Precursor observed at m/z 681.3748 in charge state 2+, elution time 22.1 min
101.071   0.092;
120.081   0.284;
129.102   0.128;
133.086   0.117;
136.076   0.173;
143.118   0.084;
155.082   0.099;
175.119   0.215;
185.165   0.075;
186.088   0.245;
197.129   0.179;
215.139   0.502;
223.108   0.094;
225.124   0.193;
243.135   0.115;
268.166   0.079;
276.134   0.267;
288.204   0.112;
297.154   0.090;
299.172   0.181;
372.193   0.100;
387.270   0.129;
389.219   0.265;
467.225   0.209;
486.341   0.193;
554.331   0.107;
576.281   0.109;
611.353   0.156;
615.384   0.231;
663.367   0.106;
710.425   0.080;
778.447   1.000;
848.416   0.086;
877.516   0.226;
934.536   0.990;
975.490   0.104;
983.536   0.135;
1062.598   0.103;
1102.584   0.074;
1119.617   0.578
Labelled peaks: 175.119 = y1 +R; 288.204 = y2 +L; 387.270 = y3 +V; 486.341 = y4 +V; 615.384 = y5 +E; 778.447 = y6 +Y; 877.516 = y7 +V; 934.536 = y8 +G; 1062.598 = y9 +Q; 1119.617 = y10 +G; 243.135 = b2 +EL; 1102.584 = y10-NH3; 225.124 = b2-H2O; 467.225 = b5-H2O; 215.139 = a2; 186.088 = int(GQ); 299.172 = int(LGQ); 101.071 = imm Q; 136.076 = imm Y
Candidate sequences:
1) ELGQGVYEVVLR: 99%
PTMs: none; Elemental formula: C61H100N16O19; Calculated monoisotopic mass: 1360.7351 Da; Share of listed intensity explained: 67%; Bonds covered: 10 of 11; Protein: Protein-export protein SecB (secB, Q9KNS8)

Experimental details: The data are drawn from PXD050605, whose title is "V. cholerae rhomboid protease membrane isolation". The sample was prepared from Vibrio cholerae O1 biovar El Tor str. N16961. Sample conditions: strain: N16961; material: membrane fraction; fraction: gel band 10. Cleaved with trypsin. Instrument used: Orbitrap Fusion Lumos.